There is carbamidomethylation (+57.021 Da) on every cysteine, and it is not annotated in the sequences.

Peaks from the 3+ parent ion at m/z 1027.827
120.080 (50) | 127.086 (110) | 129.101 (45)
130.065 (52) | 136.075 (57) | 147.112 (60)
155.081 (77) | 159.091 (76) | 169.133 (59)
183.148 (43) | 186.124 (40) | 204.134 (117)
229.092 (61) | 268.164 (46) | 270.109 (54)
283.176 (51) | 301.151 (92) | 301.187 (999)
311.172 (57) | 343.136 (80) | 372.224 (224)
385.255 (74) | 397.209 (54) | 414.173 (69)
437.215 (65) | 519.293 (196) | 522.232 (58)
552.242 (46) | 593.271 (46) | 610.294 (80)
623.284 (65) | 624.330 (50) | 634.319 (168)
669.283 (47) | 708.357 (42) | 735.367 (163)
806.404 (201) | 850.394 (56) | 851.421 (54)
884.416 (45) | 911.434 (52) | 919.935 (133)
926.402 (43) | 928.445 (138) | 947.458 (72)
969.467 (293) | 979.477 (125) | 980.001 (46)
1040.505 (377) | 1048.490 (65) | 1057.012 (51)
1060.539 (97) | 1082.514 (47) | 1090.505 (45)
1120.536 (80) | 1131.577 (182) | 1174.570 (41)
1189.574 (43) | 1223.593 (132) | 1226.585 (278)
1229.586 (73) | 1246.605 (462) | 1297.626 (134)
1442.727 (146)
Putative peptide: GPIENLADHLADPVNNNAWAYATN[Deamidated]FAPGK (0.99)
Modifications: deamidation on N24; Bond coverage: 21 of 28; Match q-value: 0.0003; Observed mass: 3080.459 Da; Order not fixed by the main ion series: G1-P2, N5-L6, A7-H9, P13-V14
Ions assigned:
m/z 147.112: y(1)
m/z 204.134: y(2)
m/z 301.187: y(3)
m/z 372.224: y(4)
m/z 519.293: y(5)
m/z 634.319: y(6)
m/z 735.367: y(7)
m/z 806.404: y(8)
m/z 969.467: y(9)
m/z 1040.505: y(10)
m/z 1226.585: y(11)
m/z 1297.626: y(12)
m/z 1229.586: y(23)²⁺
m/z 155.081: b(2)
m/z 268.164: b(3)
m/z 397.209: b(4)
m/z 624.330: b(6)
m/z 947.458: b(9)
m/z 1060.539: b(10)
m/z 1131.577: b(11)
m/z 1246.605: b(12)
m/z 1442.727: b(14)
m/z 928.445: b(18)²⁺
m/z 1057.012: b(20)²⁺
m/z 129.101: y(1)-H2O
m/z 186.124: y(2)-H2O
m/z 283.176: y(3)-H2O
m/z 884.416: b(17)-NH3²⁺
m/z 919.935: b(18)-NH3²⁺
m/z 1048.490: b(20)-NH3²⁺
m/z 127.086: a(2)
m/z 229.092: int(NN)
m/z 311.172: int(PVN)
m/z 343.136: int(NNN)
m/z 414.173: int(NNNA)
m/z 437.215: int(LADH)
m/z 610.294: int(PVNNNA)
m/z 120.080: imm F
m/z 136.075: imm Y
m/z 159.091: imm W

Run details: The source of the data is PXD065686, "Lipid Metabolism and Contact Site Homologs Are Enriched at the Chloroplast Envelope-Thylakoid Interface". Species: Lathyrus oleraceus. Proteolysis was carried out with trypsin. Instrument = Orbitrap Eclipse.